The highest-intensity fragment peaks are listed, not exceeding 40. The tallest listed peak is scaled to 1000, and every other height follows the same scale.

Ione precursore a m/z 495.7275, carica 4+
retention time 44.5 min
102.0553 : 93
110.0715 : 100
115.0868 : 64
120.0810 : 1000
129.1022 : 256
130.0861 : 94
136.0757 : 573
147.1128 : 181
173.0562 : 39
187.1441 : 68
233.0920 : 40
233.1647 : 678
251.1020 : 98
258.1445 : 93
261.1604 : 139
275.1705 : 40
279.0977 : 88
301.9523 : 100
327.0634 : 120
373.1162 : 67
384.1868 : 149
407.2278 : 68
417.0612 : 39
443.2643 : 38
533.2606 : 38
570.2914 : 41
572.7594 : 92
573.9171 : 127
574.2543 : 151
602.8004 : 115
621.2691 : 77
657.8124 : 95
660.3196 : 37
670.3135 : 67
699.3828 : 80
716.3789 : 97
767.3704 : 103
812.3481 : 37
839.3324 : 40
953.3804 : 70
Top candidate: FLPC[Carbamidomethyl]DHSLENPHEEQK (very likely)
Mods: carbamidomethylation on C4
Formula: C85H126N24O29S
Calculated monoisotopic mass: 1978.8843 Da
Error: -1.7 ppm
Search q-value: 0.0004
Precursor neutral mass: 1978.881 Da
Residues the ladder does not order: F1-L2, P3-N10
Ion assignments: 120.0810 imm. F, 233.1647 a2, 129.1022 y1-H2O, 147.1128 y1, 574.2543 y14+++ isotope, 384.1868 y6++, 261.1604 b2, 573.9171 y14+++, 767.3704 y6, 110.0715 imm. H, 130.0861 y1-NH3, 102.0553 imm. E, 258.1445 y2-NH3, 373.1162 internal-PC[Carbamidomethyl]D, 670.3135 y5, 275.1705 y2, 533.2606 y4

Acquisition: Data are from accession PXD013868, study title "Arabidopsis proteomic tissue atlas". The sample was sourced from Arabidopsis thaliana. Recorded for this sample: strain: Columbia-0; genotype: wild type. Digested with trypsin. Fragment spectra were generated by HCD and measured on Q Exactive HF.